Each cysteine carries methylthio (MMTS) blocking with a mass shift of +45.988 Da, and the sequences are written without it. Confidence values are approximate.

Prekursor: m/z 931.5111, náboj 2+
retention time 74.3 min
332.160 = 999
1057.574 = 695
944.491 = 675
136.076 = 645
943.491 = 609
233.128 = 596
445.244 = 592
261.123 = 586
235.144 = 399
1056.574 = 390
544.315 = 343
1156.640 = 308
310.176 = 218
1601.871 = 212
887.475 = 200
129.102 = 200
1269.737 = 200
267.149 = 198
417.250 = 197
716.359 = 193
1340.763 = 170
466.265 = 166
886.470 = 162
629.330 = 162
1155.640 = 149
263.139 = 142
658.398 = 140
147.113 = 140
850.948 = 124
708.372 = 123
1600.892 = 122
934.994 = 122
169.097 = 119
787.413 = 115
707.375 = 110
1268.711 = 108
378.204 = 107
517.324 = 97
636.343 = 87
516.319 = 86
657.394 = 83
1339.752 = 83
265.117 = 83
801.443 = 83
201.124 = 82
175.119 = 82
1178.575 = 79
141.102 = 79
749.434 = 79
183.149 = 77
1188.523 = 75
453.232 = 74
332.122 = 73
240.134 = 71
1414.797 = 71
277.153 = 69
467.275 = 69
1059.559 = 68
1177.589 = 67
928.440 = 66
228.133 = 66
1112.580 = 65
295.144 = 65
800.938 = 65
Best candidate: YVPYALVLGGISYGVYK
Conf.: 0.99
Calculated monoisotopic mass: 1861.0026 Da
Error: +2.7 ppm
Explained intensity: 52%
Bonds covered: 12 of 16
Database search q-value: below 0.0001
Source protein: CDGSH iron-sulfur domain-containing protein 2 homolog (LOC103522210, A0A1S3DNX7)
Matched peaks: 129.10 [y1-H2O] | 136.08 [imm. Y] | 147.11 [y1] | 228.13 [int. LGG] | 235.14 [a2] | 263.14 [b2] | 310.18 [y2] | 332.16 [int. PYA] | 445.24 [int. PYAL] | 466.27 [y4] | 544.32 [int. PYALV] | 629.33 [y5] | 657.39 [int. PYALVL] | 707.38 [b6] | 716.36 [y6] | 886.47 [y8] | 943.49 [y9] | 944.49 [y9 isotope] | 1056.57 [y10] | 1155.64 [y11] | 1268.71 [y12] | 1339.75 [y13]

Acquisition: The sample material stems from Diaphorina citri. The proteins had been digested by trypsin. Acquisition was done on Q Exactive.